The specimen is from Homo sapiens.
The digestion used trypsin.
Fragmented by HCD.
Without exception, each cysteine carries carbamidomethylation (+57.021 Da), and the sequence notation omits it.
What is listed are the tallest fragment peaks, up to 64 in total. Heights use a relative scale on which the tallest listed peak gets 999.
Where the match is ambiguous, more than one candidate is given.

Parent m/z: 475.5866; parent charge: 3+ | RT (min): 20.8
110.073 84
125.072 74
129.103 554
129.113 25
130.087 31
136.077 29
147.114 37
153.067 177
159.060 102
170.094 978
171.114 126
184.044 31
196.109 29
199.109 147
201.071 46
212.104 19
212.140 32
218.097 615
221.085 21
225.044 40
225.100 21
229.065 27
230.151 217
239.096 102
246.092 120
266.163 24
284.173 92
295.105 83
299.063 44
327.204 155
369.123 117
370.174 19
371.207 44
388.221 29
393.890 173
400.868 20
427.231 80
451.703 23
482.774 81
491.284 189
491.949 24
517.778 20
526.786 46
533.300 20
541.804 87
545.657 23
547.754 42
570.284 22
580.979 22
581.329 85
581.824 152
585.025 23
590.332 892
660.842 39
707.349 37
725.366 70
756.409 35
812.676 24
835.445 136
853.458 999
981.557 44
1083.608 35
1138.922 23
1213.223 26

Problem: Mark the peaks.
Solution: 853.458 [y8], 590.332 [y11^2+], 218.097 [a2], 129.103 [y1-18], 230.151 [int. TK], 491.284 [y9^2+], 393.890 [y11^3+], 327.204 [int. PTK], 581.824 [y11-17^2+], 199.109 [int. PT], 835.445 [y8-18], 171.114 [int. PT-28], 246.092 [b2], 284.173 [y2], 541.804 [y10^2+], 581.329 [y11-18^2+], 110.073 [imm(H)], 482.774 [y9-17^2+], 427.231 [y8^2+], 371.207 [y3], 981.557 [y9], 147.114 [y1], 756.409 [y7], 212.140 [int. TK-18], 130.087 [y1-17], 229.065 [b2-17], 266.163 [y2-18], 225.100 [int. SH], 533.300 [y10-17^2+], 370.174 [int. PNGT], 212.104 [int. PN]

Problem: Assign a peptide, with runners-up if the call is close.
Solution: NMPTKPNGTLSHK
Posterior probability: 99%